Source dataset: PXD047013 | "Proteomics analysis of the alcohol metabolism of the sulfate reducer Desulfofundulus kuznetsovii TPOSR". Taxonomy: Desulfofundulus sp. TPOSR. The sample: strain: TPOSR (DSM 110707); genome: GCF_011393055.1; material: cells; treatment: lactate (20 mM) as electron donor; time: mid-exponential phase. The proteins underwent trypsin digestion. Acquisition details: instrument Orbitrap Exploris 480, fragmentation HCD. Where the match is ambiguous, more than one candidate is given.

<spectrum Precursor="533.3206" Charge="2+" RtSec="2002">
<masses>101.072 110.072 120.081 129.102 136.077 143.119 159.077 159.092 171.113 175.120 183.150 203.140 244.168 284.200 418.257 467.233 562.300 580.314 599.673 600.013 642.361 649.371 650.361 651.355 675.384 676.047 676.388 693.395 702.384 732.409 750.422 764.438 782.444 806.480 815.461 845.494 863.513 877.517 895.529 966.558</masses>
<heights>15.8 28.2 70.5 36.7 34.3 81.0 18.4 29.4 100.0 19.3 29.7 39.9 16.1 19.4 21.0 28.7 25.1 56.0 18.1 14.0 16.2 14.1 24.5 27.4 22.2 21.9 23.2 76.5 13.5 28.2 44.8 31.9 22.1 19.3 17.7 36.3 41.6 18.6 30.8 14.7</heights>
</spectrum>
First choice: VAILDHTLLA - very strong, 99%
Modifications: none | Monoisotopic mass: 1064.6230 Da | Intensity explained: 46% | Bond coverage: 6 of 9 | Protein: Iron-containing alcohol dehydrogenase (GFC01_00340, A0A6N7IL94) | Position in protein: 173-182 | Order taken from the database: L4-H6, L9-A10
Ions assigned: {"110.072": "immonium H", "143.119": "a2", "171.113": "b2", "203.140": "y2", "284.200": "b3", "649.371": "b6", "651.355": "y6-H2O", "732.409": "b7-H2O", "750.422": "b7", "764.438": "y7-H2O", "782.444": "y7", "845.494": "b8-H2O", "863.513": "b8", "877.517": "y8-H2O", "895.529": "y8", "966.558": "y9"}